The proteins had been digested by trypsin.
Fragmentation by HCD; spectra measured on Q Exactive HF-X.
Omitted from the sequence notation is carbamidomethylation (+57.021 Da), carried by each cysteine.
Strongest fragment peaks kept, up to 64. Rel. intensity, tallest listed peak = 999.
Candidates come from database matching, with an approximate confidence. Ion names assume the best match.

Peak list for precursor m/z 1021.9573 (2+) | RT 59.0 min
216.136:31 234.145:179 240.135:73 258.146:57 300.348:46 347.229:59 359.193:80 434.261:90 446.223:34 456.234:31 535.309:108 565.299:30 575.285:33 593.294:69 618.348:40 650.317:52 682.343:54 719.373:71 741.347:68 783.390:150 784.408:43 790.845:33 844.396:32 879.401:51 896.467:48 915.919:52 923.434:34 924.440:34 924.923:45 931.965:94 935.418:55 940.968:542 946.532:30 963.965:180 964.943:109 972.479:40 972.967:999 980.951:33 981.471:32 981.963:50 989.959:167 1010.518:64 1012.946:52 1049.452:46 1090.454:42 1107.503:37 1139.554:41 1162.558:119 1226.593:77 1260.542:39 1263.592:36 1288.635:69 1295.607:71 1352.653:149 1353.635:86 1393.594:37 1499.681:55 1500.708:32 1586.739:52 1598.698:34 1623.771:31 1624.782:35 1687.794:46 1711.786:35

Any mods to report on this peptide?
Yes, phosphorylation on S7 and oxidation on M13.

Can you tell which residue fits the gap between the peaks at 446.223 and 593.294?
Subtraction gives 147.071, which matches the residue mass of phenylalanine (F) (147.068).

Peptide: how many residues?
Residue count: 18.

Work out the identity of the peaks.
- 234.145: y2
- 347.229: y3
- 434.261: y4
- 535.309: y5
- 682.343: y6
- 783.390: y7
- 896.467: y8
- 1010.518: y9
- 1139.554: y10
- 1226.593: y11
- 1393.594: y12
- 258.146: b2
- 359.193: b3
- 446.223: b4
- 593.294: b5
- 650.317: b6
- 216.136: y2-H2O
- 618.348: y6-CH4SO
- 1295.607: y12-H3PO4
- 1586.739: y15-H3PO4
- 1687.794: y16-H3PO4
- 844.396: y16-H3PO4^2
- 240.135: b2-H2O
- 575.285: b5-H2O
- 935.418: b9-H3PO4
- 1049.452: b10-H3PO4
- 1263.592: b12-H3PO4
- 1598.698: b15-H3PO4
- 1711.786: b16-H3PO4
- 565.299: a5
- 972.967: precursor-H3PO4^2
- 989.959: precursor-CH4SO^2
- 1012.946: precursor-H2O^2

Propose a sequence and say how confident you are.
KETSFGS[Phospho]SENITM[Oxidation]TSLSK (95%); or KETSFGSS[Phospho]ENITM[Oxidation]TSLSK (5%)

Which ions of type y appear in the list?
y2, y3, y4, y5, y6, y7, y8, y9, y10, y11 and y12.

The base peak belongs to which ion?
m/z 972.967, ion precursor-H3PO4^2, the whole peptide after loss of phosphoric acid.

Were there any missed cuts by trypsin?
1 (after K1).